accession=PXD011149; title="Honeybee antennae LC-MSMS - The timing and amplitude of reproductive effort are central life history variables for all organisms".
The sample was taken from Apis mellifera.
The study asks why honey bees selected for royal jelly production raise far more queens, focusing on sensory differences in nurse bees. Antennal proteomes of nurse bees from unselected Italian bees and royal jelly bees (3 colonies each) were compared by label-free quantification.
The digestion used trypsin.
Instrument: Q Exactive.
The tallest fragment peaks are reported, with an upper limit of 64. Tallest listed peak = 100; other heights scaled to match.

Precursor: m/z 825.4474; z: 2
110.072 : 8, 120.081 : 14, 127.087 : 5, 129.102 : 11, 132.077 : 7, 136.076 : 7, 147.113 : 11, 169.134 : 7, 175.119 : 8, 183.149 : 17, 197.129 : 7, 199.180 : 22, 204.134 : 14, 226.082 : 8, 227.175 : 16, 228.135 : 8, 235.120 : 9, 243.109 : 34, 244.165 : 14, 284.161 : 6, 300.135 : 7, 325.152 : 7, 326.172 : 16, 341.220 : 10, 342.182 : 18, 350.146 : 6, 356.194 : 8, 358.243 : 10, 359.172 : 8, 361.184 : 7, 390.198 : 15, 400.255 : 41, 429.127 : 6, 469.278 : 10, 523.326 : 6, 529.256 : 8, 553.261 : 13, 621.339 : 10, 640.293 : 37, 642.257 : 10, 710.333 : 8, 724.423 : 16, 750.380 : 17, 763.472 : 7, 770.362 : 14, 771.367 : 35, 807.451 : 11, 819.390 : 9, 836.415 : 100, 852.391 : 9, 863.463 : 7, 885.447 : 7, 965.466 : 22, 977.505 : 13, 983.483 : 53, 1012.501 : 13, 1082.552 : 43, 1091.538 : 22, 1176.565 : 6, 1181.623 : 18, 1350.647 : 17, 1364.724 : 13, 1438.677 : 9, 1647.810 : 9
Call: LLNQVVFPVSYNEK
Confidence in the match: very strong, 99%
Modified residues: none | Cleavages seen: 10 of 13 | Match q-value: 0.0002 | Organism: Apis mellifera | Neutral mass: 1648.880 Da | Order not fixed by the main ion series: P8-V9, N12-E13
Annotated peaks:
110.072 : 8 <?>, 120.081 : 14 <F immonium>, 127.087 : 5 <?>, 129.102 : 11 <y1-H2O>, 132.077 : 7 <?>, 136.076 : 7 <Y immonium>, 147.113 : 11 <y1>, 169.134 : 7 <PV-CO internal>, 175.119 : 8 <?>, 183.149 : 17 <?>, 197.129 : 7 <PV internal>, 199.180 : 22 <a2>, 204.134 : 14 <?>, 226.082 : 8 <?>, 227.175 : 16 <b2>, 228.135 : 8 <LN internal>, 235.120 : 9 <?>, 243.109 : 34 <NQ internal>, 244.165 : 14 <?>, 284.161 : 6 <PVS internal>, 300.135 : 7 <?>, 325.152 : 7 <?>, 326.172 : 16 <?>, 341.220 : 10 <b3>, 342.182 : 18 <?>, 350.146 : 6 <?>, 356.194 : 8 <LNQ internal>, 358.243 : 10 <?>, 359.172 : 8 <?>, 361.184 : 7 <?>, 390.198 : 15 <y3>, 400.255 : 41 <?>, 429.127 : 6 <?>, 469.278 : 10 <b4>, 523.326 : 6 <?>, 529.256 : 8 <?>, 553.261 : 13 <y4>, 621.339 : 10 <?>, 640.293 : 37 <y5>, 642.257 : 10 <?>, 710.333 : 8 <?>, 724.423 : 16 <?>, 750.380 : 17 <?>, 763.472 : 7 <?>, 770.362 : 14 <?>, 771.367 : 35 <?>, 807.451 : 11 <?>, 819.390 : 9 <y7-NH3>, 836.415 : 100 <y7>, 852.391 : 9 <?>, 863.463 : 7 <?>, 885.447 : 7 <?>, 965.466 : 22 <y8-H2O>, 977.505 : 13 <?>, 983.483 : 53 <y8>, 1012.501 : 13 <?>, 1082.552 : 43 <y9>, 1091.538 : 22 <?>, 1176.565 : 6 <?>, 1181.623 : 18 <y10>, 1350.647 : 17 <?>, 1364.724 : 13 <?>, 1438.677 : 9 <?>, 1647.810 : 9 <?>
Likely interfering peptide: ESDDLNNIEFLGER, charge 2, m/z 825.88; its peaks: y1 175.119, y3 361.184, y5 621.339, y6 750.380, y7 863.463, y8 977.505